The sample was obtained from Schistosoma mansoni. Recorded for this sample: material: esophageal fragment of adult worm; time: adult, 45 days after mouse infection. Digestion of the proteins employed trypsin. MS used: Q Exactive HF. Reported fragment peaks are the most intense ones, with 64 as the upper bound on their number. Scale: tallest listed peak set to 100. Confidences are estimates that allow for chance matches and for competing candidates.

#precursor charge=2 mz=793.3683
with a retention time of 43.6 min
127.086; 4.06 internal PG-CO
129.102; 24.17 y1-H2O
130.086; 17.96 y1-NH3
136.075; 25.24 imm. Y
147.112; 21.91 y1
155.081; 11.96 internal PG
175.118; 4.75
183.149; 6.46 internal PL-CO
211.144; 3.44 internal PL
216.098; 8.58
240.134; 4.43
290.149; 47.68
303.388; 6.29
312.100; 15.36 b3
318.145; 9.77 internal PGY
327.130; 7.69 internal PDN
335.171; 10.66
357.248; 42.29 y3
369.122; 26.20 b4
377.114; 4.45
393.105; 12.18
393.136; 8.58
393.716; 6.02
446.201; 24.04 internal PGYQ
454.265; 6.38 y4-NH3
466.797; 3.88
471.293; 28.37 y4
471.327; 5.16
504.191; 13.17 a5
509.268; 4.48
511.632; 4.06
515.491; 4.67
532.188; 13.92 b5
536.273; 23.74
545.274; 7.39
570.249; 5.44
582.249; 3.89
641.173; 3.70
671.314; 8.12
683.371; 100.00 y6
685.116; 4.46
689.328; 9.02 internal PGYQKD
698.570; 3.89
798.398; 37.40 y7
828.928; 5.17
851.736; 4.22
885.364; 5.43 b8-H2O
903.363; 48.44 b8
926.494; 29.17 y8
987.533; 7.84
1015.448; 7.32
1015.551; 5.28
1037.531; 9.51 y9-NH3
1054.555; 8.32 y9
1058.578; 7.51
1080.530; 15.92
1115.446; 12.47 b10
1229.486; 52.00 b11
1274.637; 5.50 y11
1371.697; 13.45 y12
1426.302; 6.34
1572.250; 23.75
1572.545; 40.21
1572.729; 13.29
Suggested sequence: C(+39.99)APGYQKDPDNPLK 0.75; alternatively another sequence or form 0.25
Observed mass: 1584.722 Da